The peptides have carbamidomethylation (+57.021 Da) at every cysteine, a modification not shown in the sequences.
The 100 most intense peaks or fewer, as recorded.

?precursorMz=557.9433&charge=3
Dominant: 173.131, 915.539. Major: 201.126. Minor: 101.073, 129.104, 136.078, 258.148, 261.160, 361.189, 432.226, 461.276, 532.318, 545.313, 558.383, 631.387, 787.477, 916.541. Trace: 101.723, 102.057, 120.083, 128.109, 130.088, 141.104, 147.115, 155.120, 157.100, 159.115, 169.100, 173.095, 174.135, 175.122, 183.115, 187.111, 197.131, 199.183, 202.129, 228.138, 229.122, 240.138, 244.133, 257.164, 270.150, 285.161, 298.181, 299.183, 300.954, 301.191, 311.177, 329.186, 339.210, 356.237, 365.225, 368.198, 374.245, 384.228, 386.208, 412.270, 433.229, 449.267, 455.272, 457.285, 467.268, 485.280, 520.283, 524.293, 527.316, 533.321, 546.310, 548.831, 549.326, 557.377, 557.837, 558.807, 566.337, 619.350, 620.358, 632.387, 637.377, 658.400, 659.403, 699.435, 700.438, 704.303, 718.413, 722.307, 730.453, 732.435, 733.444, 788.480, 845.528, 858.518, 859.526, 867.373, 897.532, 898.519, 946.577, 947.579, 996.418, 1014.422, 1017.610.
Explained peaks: y4 = 432.226 | y5 = 545.313 | y3 = 361.189 | Imm-Y = 136.078 | y6 = 658.400 | y1 = 175.122 | y4 isotope = 433.229 | Imm-E = 102.057 | b8 = 1014.422 | b6 = 722.307 | b8-H2O = 996.418 | b6-H2O = 704.303 | y6 isotope = 659.403 | b7-H2O = 867.373
Leading candidate: EYKEDGYEIIAGER
How sure: high
Other possibilities: none close
Mods: none | Elemental formula: C73H110N18O27 | Cleavages seen: 6 of 13 | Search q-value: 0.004 | Source protein: DNA-binding protein Spo0J-like (noc, A0A1D2JYU8) | Position in protein: 75-88 | Protein's organism: Brochothrix thermosphacta | Precursor neutral mass: 1670.808 Da | Stretches of unproven order: E1-G6, Y7-E8, G12-E13

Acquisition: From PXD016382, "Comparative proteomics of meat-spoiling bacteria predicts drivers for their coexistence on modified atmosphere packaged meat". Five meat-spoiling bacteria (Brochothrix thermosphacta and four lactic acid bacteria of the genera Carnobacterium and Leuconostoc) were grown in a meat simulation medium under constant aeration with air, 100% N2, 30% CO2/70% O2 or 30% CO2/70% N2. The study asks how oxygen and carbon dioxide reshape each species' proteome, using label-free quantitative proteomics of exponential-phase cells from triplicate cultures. Sample details: material: bacterial cells; medium: meat simulation medium; time: exponential growth phase. Digested with trypsin. For these measurements the instrument was Q Exactive HF-X and fragmentation was done by HCD.